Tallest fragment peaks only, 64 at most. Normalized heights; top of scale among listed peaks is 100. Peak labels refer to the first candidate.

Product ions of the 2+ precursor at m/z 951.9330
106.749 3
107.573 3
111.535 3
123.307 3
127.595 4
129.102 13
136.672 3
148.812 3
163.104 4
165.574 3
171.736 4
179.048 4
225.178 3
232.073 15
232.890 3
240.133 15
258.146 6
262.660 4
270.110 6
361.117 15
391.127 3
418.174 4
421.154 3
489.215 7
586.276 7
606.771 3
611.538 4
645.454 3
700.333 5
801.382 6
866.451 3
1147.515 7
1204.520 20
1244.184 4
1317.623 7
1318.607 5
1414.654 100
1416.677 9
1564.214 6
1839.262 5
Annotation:
700.333	y6
801.382	y7 +T
1147.515	y10 +SC(+57.02)V
1204.520	y11 +G
1317.623	y12 +I
232.073	b2 +AC(+57.02)
361.117	b3 +E
489.215	b4 +K
586.276	b5 +P
1414.654	b13
258.146	int EK
Proposed peptide: AC(+57.02)EKPIGSC(+57.02)VTNPC(+57.02)GPR (prob. 99%)
PTMs: carbamidomethylation on C2, carbamidomethylation on C9 and carbamidomethylation on C14; Molecular formula: C76H127N25O26S3; Share of listed intensity explained: 59%; Neutral mass: 1901.851 Da; Residues the ladder does not order: A1-C2, S8-V10, N12-P13, C14-R17

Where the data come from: This sample is of Homo sapiens origin. The data were collected using HCD fragmentation.